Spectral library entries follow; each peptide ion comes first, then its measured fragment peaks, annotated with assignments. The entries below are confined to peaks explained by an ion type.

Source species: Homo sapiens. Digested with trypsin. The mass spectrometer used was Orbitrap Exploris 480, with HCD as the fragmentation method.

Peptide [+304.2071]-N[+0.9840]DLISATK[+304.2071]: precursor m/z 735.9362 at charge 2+
305.214 (72) <intact tag>
420.241 (38) <b(1)>
451.319 (100) <y(1)>
535.268 (84) <b(2)>
552.367 (43) <y(2)>
620.356 (13) <a(3)>
623.405 (27) <y(3)>
648.351 (64) <b(3)>
710.436 (81) <y(4)>
733.441 (18) <a(4)>
761.434 (70) <b(4)>
823.520 (23) <y(5)>
848.467 (20) <b(5)>
901.491 (13) <b(6)-H2O>
919.506 (27) <b(6)>
936.605 (29) <y(6)>
Certainty: high, 99%

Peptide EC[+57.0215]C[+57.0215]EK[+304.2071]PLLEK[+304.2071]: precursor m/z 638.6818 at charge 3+
183.149 (39) <int. PL-CO>
211.144 (30) <int. PL>
262.085 (13) <a(2)>
272.069 (22) <b(2)-H2O>
290.080 (44) <b(2)>
305.214 (87) <intact tag>
321.068 (4) <int. C[+57.0215]C[+57.0215]>
324.227 (6) <int. PLL>
432.100 (16) <b(3)-H2O>
450.110 (8) <b(3)>
451.319 (59) <y(1)>
452.294 (7) <y(5)²⁺>
562.351 (43) <y(2)-H2O>
580.361 (73) <y(2)>
668.445 (11) <y(6)²⁺>
693.445 (72) <y(3)>
722.381 (34) <int. C[+57.0215]EK[+304.2071]>
806.529 (23) <y(4)>
812.981 (5) <y(8)²⁺>
882.410 (4) <int. C[+57.0215]C[+57.0215]EK[+304.2071]>
885.571 (6) <y(5)-H2O>
903.581 (100) <y(5)>
983.459 (7) <a(5)>
993.443 (13) <b(5)-H2O>
1011.454 (14) <b(5)>
Certainty: high, 99%

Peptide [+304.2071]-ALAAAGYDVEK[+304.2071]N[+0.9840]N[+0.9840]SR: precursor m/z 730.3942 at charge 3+
112.087 (2) <Imm-R-NH3>
136.075 (7) <Imm-Y>
158.092 (3) <y(1)-NH3>
175.119 (13) <y(1)>
244.140 (2) <y(2)-H2O>
245.124 (3) <y(2)-NH3>
262.150 (100) <y(2)>
305.214 (10) <intact tag>
348.256 (4) <a(1)>
359.167 (4) <y(3)-H2O>
360.150 (4) <y(3)-NH3>
376.251 (13) <b(1)>
377.177 (41) <y(3)>
462.757 (2) <y(5)²⁺>
489.335 (10) <b(2)>
492.204 (7) <y(4)>
560.372 (12) <b(3)>
576.811 (5) <y(7)²⁺>
631.409 (12) <b(4)>
702.445 (8) <b(5)>
759.467 (6) <b(6)>
776.446 (3) <int. DVEK[+304.2071]>
849.488 (2) <b(11)²⁺>
907.001 (7) <b(12)²⁺>
922.531 (2) <b(7)>
964.514 (6) <b(13)²⁺>
1037.557 (9) <b(8)>
1136.624 (2) <b(9)>
1265.671 (3) <b(10)>
1487.730 (2) <y(10)>
1558.764 (3) <y(11)>
Certainty: high, 99%